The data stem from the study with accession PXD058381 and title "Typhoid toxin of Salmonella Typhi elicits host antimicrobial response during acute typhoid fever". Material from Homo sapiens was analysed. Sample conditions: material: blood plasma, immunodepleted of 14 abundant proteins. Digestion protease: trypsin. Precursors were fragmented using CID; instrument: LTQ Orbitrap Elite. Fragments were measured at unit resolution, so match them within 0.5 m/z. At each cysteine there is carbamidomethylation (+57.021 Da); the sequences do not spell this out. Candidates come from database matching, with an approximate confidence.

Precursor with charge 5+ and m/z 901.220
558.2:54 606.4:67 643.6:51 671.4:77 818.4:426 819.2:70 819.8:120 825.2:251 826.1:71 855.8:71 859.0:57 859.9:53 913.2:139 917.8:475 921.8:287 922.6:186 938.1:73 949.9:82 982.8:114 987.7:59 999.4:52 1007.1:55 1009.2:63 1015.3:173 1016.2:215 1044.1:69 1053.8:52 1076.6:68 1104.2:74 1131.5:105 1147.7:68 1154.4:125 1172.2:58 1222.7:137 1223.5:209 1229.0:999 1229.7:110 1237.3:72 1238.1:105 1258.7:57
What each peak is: y11 = 1223.5 | y18++ = 1016.2 | y22+++ = 825.2 | y32+++ = 1229.0 | b5 = 558.2 | b6 +L = 671.4 | b7 +F = 818.4 | b16++ = 921.8 | b17++ +W = 1015.3
Assignment: RDTANLFPQTSLTLHM(ox)WPDTEGTFNVECLTTDHYTGGMK selected as M+1 (85%)
Molecular formula: C195H294N52O65S3
Theoretical neutral mass: 4500.0461 Da
Bond coverage: 7 of 38
Measured neutral mass: 4501.064 Da (M+1 peak)